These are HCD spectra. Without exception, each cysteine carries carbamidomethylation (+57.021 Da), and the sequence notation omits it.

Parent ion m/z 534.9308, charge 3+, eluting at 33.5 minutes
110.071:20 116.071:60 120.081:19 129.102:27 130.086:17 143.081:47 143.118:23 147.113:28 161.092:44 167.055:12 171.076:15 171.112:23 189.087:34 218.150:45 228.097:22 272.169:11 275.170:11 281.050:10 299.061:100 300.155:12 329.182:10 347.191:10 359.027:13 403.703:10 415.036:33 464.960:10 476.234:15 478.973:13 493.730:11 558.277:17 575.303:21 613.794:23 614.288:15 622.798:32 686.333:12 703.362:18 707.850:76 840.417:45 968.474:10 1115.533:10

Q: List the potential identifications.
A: STGLEFQHQVEEAK
How sure: near certain, 99%

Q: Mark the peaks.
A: 110.071 is Imm-H, 120.081 is Imm-F, 129.102 is y1-H2O, 130.086 is y1-NH3, 143.118 is int. GL-CO, 147.113 is y1, 161.092 is a2, 171.076 is b2-H2O, 171.112 is int. GL, 189.087 is b2, 218.150 is y2, 228.097 is b3-H2O, 300.155 is int. GLE, 329.182 is y3-H2O, 347.191 is y3, 476.234 is y4, 558.277 is y9(2+), 575.303 is y5, 613.794 is y10-H2O(2+), 614.288 is y10-NH3(2+), 622.798 is y10(2+), 686.333 is y6-NH3, 703.362 is y6, 707.850 is y12(2+), 840.417 is y7, 968.474 is y8

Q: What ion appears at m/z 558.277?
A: The peak at m/z 558.277 is y9(2+): the last 9 residues (FQHQVEEAK), charge 2+.